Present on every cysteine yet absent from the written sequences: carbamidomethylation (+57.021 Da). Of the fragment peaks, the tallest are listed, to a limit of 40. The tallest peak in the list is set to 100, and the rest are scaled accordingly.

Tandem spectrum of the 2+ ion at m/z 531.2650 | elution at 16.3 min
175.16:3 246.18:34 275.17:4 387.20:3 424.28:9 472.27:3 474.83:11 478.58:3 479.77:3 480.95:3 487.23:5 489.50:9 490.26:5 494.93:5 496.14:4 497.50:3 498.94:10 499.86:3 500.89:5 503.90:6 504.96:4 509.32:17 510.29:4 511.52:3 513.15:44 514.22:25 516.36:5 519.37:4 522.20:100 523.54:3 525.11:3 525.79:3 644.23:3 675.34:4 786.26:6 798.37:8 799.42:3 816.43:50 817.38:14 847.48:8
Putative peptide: ITGDADKDAR, almost certain
Modifications: none
Calculated mass: 1060.5149 Da
Error: +0.5 ppm
Explained intensity: 58%
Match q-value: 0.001
Source protein: Type I restriction enzyme EcoKI endonuclease subunit (hsdR, P08956)
Location: 763-772
Observed mass: 1060.515 Da
Stretches of unproven order: G3-D4, A5-D6, K7-D8
Ions assigned:
y1: 175.16
y2: 246.18
b4: 387.20
y8++: 424.28
y4-NH3: 472.27
y9++: 474.83
y4: 489.50
p-H2O++: 522.20
y6: 675.34
b8-H2O: 798.37
b8: 816.43
b8 isotope: 817.38
y8: 847.48

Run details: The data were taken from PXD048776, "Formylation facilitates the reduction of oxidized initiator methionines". Sampled organism(s): Escherichia coli. Recorded for this sample: method: C18 nanoLC, Orbitrap Fusion Lumos, positive mode, DDA CID. Protease for the digest: trypsin. Ions fragmented via CID. Fragment tolerance: 0.5 m/z.